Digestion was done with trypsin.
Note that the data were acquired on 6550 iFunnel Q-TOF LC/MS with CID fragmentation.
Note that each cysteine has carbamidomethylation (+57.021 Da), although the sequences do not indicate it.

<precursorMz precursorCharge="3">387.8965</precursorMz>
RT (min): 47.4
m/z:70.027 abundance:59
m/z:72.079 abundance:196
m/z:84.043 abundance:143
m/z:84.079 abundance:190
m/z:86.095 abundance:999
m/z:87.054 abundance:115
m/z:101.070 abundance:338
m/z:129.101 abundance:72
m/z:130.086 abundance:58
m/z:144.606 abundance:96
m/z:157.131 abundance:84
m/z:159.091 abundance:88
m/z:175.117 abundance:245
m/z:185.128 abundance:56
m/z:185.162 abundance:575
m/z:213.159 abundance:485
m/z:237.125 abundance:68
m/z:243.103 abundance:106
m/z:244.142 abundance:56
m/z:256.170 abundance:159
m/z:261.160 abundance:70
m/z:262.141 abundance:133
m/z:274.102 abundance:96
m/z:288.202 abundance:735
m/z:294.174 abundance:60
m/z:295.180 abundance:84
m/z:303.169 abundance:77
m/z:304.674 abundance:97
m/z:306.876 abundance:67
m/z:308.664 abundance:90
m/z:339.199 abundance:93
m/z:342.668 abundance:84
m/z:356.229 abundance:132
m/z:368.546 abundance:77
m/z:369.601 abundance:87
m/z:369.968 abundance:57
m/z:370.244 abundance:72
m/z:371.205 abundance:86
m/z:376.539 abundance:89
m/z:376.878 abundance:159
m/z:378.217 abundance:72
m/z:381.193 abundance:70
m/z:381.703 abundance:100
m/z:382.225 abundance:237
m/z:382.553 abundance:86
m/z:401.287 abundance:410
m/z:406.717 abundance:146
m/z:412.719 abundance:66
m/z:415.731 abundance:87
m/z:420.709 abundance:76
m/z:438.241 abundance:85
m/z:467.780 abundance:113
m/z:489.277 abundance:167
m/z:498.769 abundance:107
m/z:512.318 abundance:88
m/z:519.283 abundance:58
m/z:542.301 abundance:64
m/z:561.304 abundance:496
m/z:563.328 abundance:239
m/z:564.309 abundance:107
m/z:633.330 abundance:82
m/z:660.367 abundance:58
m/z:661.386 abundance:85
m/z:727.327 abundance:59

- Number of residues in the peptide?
  The peptide is 9 residues long.

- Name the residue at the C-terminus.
  Arginine [R].

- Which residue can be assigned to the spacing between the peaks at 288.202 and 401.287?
  Gap: 113.085 | Match: leucine or isoleucine (L/I) | Residue mass: 113.084

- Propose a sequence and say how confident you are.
  LAK[+43.0058]YNQLLR
Probability correct: 0.90
Other contenders: n/a

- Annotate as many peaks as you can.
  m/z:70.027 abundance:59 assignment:?
m/z:72.079 abundance:196 assignment:?
m/z:84.043 abundance:143 assignment:immonium Q-NH3
m/z:84.079 abundance:190 assignment:?
m/z:86.095 abundance:999 assignment:immonium L/I
m/z:87.054 abundance:115 assignment:immonium N
m/z:101.070 abundance:338 assignment:immonium Q
m/z:129.101 abundance:72 assignment:?
m/z:130.086 abundance:58 assignment:?
m/z:144.606 abundance:96 assignment:y2++
m/z:157.131 abundance:84 assignment:a2
m/z:159.091 abundance:88 assignment:?
m/z:175.117 abundance:245 assignment:y1
m/z:185.128 abundance:56 assignment:b2
m/z:185.162 abundance:575 assignment:?
m/z:213.159 abundance:485 assignment:?
m/z:237.125 abundance:68 assignment:?
m/z:243.103 abundance:106 assignment:?
m/z:244.142 abundance:56 assignment:?
m/z:256.170 abundance:159 assignment:?
m/z:261.160 abundance:70 assignment:?
m/z:262.141 abundance:133 assignment:?
m/z:274.102 abundance:96 assignment:?
m/z:288.202 abundance:735 assignment:y2
m/z:294.174 abundance:60 assignment:?
m/z:295.180 abundance:84 assignment:?
m/z:303.169 abundance:77 assignment:?
m/z:304.674 abundance:97 assignment:?
m/z:306.876 abundance:67 assignment:?
m/z:308.664 abundance:90 assignment:b5-NH3++
m/z:339.199 abundance:93 assignment:b3-NH3
m/z:342.668 abundance:84 assignment:?
m/z:356.229 abundance:132 assignment:b3
m/z:368.546 abundance:77 assignment:?
m/z:369.601 abundance:87 assignment:?
m/z:369.968 abundance:57 assignment:?
m/z:370.244 abundance:72 assignment:?
m/z:371.205 abundance:86 assignment:?
m/z:376.539 abundance:89 assignment:?
m/z:376.878 abundance:159 assignment:?
m/z:378.217 abundance:72 assignment:?
m/z:381.193 abundance:70 assignment:?
m/z:381.703 abundance:100 assignment:?
m/z:382.225 abundance:237 assignment:prec-NH3+++
m/z:382.553 abundance:86 assignment:?
m/z:401.287 abundance:410 assignment:y3
m/z:406.717 abundance:146 assignment:?
m/z:412.719 abundance:66 assignment:?
m/z:415.731 abundance:87 assignment:?
m/z:420.709 abundance:76 assignment:?
m/z:438.241 abundance:85 assignment:?
m/z:467.780 abundance:113 assignment:?
m/z:489.277 abundance:167 assignment:y7++
m/z:498.769 abundance:107 assignment:?
m/z:512.318 abundance:88 assignment:y4-NH3
m/z:519.283 abundance:58 assignment:b4
m/z:542.301 abundance:64 assignment:?
m/z:561.304 abundance:496 assignment:?
m/z:563.328 abundance:239 assignment:?
m/z:564.309 abundance:107 assignment:?
m/z:633.330 abundance:82 assignment:b5
m/z:660.367 abundance:58 assignment:?
m/z:661.386 abundance:85 assignment:?
m/z:727.327 abundance:59 assignment:?